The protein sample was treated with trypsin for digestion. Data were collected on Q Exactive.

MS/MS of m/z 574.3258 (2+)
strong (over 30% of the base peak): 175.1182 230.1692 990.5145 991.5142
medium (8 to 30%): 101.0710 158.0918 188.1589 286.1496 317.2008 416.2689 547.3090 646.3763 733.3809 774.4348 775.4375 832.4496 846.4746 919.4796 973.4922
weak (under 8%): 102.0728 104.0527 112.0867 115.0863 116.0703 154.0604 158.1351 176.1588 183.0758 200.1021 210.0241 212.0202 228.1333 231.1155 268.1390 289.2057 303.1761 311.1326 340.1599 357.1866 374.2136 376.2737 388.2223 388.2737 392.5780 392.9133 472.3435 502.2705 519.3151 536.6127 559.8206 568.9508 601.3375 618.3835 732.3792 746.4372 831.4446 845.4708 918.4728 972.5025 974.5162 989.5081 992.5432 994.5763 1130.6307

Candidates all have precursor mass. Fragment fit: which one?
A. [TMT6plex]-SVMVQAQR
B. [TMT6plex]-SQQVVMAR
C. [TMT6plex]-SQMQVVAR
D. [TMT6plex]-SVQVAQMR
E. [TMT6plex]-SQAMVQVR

Select A ([TMT6plex]-SVMVQAQR).

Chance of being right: 0.99
Annotation: 175.1182 (y1) | 230.1692 (tag ion) | 547.3090 (b3) | 646.3763 (b4) | 101.0710 (imm(Q)) | 317.2008 (b1) | 416.2689 (b2) | 774.4348 (b5) | 158.0918 (y1-17) | 286.1496 (y2-17) | 112.0867 (imm(R-17)) | 289.2057 (a1) | 357.1866 (y3-17) | 732.3792 (y6) | 388.2737 (a2) | 601.3375 (y5) | 104.0527 (imm(M)) | 845.4708 (b6) | 618.3835 (a4) | 303.1761 (y2) | 374.2136 (y3) | 502.2705 (y4) | 831.4446 (y7) | 519.3151 (a3) | 102.0728 (imm(Q) 13C) | 746.4372 (a5)